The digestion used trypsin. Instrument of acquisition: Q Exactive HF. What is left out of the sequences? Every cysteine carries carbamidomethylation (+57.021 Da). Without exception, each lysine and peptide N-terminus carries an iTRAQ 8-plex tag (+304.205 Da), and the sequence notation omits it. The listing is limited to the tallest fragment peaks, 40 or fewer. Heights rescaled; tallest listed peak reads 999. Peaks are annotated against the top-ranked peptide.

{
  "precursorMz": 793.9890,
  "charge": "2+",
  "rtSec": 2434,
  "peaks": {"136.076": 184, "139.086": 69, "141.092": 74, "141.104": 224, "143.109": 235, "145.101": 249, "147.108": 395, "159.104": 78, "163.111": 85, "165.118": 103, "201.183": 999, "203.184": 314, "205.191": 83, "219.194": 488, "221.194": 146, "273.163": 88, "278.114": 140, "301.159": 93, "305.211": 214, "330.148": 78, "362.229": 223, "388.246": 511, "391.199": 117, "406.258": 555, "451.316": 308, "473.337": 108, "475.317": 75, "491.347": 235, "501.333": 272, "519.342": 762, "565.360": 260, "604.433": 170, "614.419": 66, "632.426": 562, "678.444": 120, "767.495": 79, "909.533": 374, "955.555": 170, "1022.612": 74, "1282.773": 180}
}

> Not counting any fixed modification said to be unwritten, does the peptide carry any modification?
No, nothing to report.

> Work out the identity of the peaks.
y1 at 451.316, y2 at 565.360, y3 at 678.444, y5 at 955.555, b1 at 406.258, b2 at 519.342, b3 at 632.426, b5 at 909.533, b6 at 1022.612, b2-H2O at 501.333, b3-H2O at 614.419, a2 at 491.347, a3 at 604.433, internal YN at 278.114, internal IYN at 391.199, immonium Y at 136.076, cleaved tag at 305.211

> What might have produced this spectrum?
TLIYNLNK
ID confidence: 99%

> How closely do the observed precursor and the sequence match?
That is an error of -1.2 ppm, since the calculated m/z is 793.9899.

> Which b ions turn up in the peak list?
b1, b2, b3, b5 and b6.

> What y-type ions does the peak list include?
y1, y2, y3 and y5.

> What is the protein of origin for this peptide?
Ig-like domain-containing protein (A0A452DPJ3), residues 67 to 74; the same sequence is also encoded elsewhere (other genes: 1).